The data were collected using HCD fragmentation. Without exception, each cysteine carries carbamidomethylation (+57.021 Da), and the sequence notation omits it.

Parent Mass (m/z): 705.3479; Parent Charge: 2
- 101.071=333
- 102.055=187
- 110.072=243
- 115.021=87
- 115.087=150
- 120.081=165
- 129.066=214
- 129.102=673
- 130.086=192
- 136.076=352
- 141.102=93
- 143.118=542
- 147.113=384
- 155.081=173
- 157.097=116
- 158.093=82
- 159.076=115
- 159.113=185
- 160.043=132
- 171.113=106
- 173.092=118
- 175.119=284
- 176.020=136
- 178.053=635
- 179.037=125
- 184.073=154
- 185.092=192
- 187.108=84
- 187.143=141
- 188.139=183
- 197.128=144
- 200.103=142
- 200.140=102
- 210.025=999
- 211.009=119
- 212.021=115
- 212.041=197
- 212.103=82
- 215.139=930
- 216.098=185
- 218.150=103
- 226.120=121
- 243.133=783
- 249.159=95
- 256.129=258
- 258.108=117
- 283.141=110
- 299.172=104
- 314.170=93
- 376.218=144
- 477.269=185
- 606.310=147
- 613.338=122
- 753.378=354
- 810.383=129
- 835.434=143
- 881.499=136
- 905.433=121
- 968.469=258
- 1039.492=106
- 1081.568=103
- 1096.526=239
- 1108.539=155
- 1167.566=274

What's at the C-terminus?
Lysine, i.e. K.

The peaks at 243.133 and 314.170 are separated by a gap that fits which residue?
A gap of 71.037 fits alanine (A), residue mass 71.037.

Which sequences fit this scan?
LQ[Deamidated]AGASQFETSAAK
Confidence: confident
Lower-ranked matches: none close

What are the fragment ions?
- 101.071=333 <imm(Q)>
- 102.055=187 <imm(E)>
- 110.072=243 <n/a>
- 115.021=87 <n/a>
- 115.087=150 <n/a>
- 120.081=165 <imm(F)>
- 129.066=214 <n/a>
- 129.102=673 <y1-H2O>
- 130.086=192 <y1-NH3>
- 136.076=352 <n/a>
- 141.102=93 <n/a>
- 143.118=542 <n/a>
- 147.113=384 <y1>
- 155.081=173 <n/a>
- 157.097=116 <n/a>
- 158.093=82 <n/a>
- 159.076=115 <n/a>
- 159.113=185 <n/a>
- 160.043=132 <n/a>
- 171.113=106 <n/a>
- 173.092=118 <n/a>
- 175.119=284 <n/a>
- 176.020=136 <n/a>
- 178.053=635 <n/a>
- 179.037=125 <n/a>
- 184.073=154 <n/a>
- 185.092=192 <n/a>
- 187.108=84 <n/a>
- 187.143=141 <n/a>
- 188.139=183 <n/a>
- 197.128=144 <n/a>
- 200.103=142 <int. AGA>
- 200.140=102 <y2-H2O>
- 210.025=999 <n/a>
- 211.009=119 <n/a>
- 212.021=115 <n/a>
- 212.041=197 <n/a>
- 212.103=82 <n/a>
- 215.139=930 <a2>
- 216.098=185 <int. GAS>
- 218.150=103 <y2>
- 226.120=121 <n/a>
- 243.133=783 <b2>
- 249.159=95 <n/a>
- 256.129=258 <n/a>
- 258.108=117 <int. Q[Deamidated]AG>
- 283.141=110 <n/a>
- 299.172=104 <n/a>
- 314.170=93 <b3>
- 376.218=144 <y4>
- 477.269=185 <y5>
- 606.310=147 <y6>
- 613.338=122 <n/a>
- 753.378=354 <y7>
- 810.383=129 <n/a>
- 835.434=143 <n/a>
- 881.499=136 <n/a>
- 905.433=121 <n/a>
- 968.469=258 <y9>
- 1039.492=106 <n/a>
- 1081.568=103 <n/a>
- 1096.526=239 <y11>
- 1108.539=155 <n/a>
- 1167.566=274 <y12>

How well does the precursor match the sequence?
The m/z calculates to 705.3490, so the error is -1.5 ppm.

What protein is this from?
Vesicle-associated membrane protein 2 (VAMP2, P63027), residues 70 to 83; number of other genes with the same peptide: 1.